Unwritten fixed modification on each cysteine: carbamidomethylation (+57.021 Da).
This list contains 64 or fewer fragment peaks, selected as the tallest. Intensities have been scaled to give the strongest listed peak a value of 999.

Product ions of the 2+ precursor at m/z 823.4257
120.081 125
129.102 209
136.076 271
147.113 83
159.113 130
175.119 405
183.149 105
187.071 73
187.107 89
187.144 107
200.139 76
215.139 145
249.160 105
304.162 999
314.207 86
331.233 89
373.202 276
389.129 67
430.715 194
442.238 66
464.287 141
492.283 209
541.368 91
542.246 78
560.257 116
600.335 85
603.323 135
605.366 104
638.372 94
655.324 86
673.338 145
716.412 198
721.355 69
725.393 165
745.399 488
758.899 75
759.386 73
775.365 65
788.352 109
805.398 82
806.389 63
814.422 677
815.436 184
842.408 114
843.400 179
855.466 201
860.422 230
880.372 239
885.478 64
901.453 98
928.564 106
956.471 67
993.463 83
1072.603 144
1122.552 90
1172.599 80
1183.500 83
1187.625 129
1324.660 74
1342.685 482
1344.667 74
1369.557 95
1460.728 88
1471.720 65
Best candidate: ETSELLIN(deam)GIRDER
Conf.: confident
Formula: C68H116N20O27; Theoretical neutral mass: 1644.8319 Da; Explained intensity: 46%; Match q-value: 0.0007; Order not shown by the fragments: T2-E4, G9-D12
Fragment matches:
ion	m/z
y1	175.119
y2	304.162
y7²⁺	430.715
internal N(deam)GIR	442.238
b5-H2O	542.246
b5	560.257
y10²⁺	600.335
b6-H2O	655.324
b6	673.338
y6	745.399
y13²⁺	758.899
prec-H2O²⁺	814.422
y7-H2O	842.408
y7-NH3	843.400
y7	860.422
b8	901.453
y8-NH3	956.471
b12	1342.685
b13	1471.720

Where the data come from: Sample details: organism: Synechococcus; treatment: cyanophage infection. Protease used: trypsin. Acquisition details: instrument Q Exactive, fragmentation HCD.